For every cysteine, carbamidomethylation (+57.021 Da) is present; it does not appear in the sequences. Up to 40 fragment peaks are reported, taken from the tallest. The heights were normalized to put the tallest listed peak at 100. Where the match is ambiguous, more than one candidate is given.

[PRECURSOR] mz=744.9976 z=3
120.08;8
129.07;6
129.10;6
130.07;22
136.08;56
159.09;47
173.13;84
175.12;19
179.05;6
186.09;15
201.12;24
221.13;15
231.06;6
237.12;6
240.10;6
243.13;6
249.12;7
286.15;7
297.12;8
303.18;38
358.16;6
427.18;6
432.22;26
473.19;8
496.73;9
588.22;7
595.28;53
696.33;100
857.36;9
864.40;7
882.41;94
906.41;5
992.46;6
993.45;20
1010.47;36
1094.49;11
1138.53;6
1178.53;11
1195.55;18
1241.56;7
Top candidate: TVN(deam)DLEDSYGQQWTYEQR
Probability: 85%
PTMs: deamidation on N3 | Explained intensity: 85% | Measured neutral mass: 2231.971 Da | Order not shown by the fragments: T1-V2, N3-Y9
Identified fragments:
120.08;8 ?
129.07;6 ?
129.10;6 ?
130.07;22 ?
136.08;56 imm. Y
159.09;47 imm. W
173.13;84 a2
175.12;19 y1
179.05;6 ?
186.09;15 int GQ
201.12;24 b2
221.13;15 ?
231.06;6 int N(deam)D
237.12;6 ?
240.10;6 ?
243.13;6 int LE
249.12;7 ?
286.15;7 y2-17
297.12;8 ?
303.18;38 y2
358.16;6 int DLE
427.18;6 ?
432.22;26 y3
473.19;8 int N(deam)DLE
496.73;9 y7-18^2
588.22;7 ?
595.28;53 y4
696.33;100 y5
857.36;9 b8-18
864.40;7 y6-18
882.41;94 y6
906.41;5 ?
992.46;6 y7-18
993.45;20 y7-17
1010.47;36 y7
1094.49;11 ?
1138.53;6 y8
1178.53;11 y9-17
1195.55;18 y9
1241.56;7 ?

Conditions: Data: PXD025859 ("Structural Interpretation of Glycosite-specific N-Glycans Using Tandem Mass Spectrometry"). Sample conditions: organism: Mus musculus; material: brain; treatment: hexosaminidase. Protein cleavage by trypsin. The spectra come from Orbitrap Fusion Lumos, and fragmentation was by HCD.